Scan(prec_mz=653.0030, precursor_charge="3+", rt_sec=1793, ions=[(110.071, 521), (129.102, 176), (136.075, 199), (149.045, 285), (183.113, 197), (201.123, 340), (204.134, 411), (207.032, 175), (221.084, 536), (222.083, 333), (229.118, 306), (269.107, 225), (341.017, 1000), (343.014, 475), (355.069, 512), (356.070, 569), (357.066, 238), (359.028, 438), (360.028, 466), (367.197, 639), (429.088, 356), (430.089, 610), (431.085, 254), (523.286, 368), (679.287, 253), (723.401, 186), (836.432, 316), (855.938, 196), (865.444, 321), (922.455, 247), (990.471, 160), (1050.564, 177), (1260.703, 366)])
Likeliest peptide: LDEAMHPLT(-18.01)LMTVGVYGK
Confidence in the match: 0.50
Other candidates: LDE(-18.01)AMHPLTLMTVGVYGK (confidence 0.10); LDEAMHPLTLMT(-18.01)VGVYGK (confidence 0.05)
The fragments leave the site open.
Measured neutral mass: 1955.987 Da
Fragment assignments under the best match: 367.197 (y3+), 110.071 (imm. H), 204.134 (y2+), 523.286 (y5+), 1260.703 (y12+), 201.123 (a2+), 836.432 (y8-H2O+), 229.118 (b2+), 679.287 (b6-H2O+), 922.455 (y17++), 136.075 (imm. Y), 855.938 (y16-H2O++), 723.401 (y7+), 1050.564 (y10+), 129.102 (y1-H2O+), 990.471 (b9+)

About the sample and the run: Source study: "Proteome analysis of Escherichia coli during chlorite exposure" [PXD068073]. The specimen is from Escherichia coli. Proteolysis: trypsin. Which instrument? Orbitrap Astral.